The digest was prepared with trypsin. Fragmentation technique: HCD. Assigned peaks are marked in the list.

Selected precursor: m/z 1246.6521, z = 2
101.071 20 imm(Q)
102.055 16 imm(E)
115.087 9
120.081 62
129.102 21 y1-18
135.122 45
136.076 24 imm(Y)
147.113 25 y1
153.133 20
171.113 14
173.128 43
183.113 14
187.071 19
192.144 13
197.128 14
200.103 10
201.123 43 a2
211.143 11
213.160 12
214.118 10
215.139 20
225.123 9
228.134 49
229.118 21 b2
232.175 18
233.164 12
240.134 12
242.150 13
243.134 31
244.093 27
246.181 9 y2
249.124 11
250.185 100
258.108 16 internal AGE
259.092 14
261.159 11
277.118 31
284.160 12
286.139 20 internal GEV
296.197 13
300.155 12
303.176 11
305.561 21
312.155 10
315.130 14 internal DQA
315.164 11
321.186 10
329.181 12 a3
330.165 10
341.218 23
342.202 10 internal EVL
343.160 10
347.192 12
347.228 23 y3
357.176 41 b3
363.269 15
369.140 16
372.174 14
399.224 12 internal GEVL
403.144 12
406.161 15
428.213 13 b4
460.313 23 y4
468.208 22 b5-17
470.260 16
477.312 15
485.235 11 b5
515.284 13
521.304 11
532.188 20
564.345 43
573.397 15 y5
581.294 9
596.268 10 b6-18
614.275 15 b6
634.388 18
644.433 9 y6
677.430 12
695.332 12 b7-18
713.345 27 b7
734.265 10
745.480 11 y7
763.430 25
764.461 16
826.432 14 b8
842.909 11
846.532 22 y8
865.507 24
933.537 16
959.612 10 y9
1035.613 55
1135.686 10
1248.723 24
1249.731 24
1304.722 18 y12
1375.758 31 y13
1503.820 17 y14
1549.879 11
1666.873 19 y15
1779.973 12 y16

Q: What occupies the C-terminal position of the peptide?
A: Lysine, written K.

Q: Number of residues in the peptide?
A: The peptide is 23 residues long.

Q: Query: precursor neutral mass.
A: Result 2491.290 Da; calc: (m/z − 1.00728) × 2.

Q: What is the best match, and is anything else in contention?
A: LDQAGEVLYQAC[+57.0215]NAITTAILTVK [almost certain, 99%]

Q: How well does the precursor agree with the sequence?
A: m/z (calc) = 1246.6569; error = -3.8 ppm.

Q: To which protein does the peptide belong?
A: Titin (Ttn, A2ASS6), residues 13249 to 13271.

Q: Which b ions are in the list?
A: b2, b3, b4, b5, b6, b7 and b8.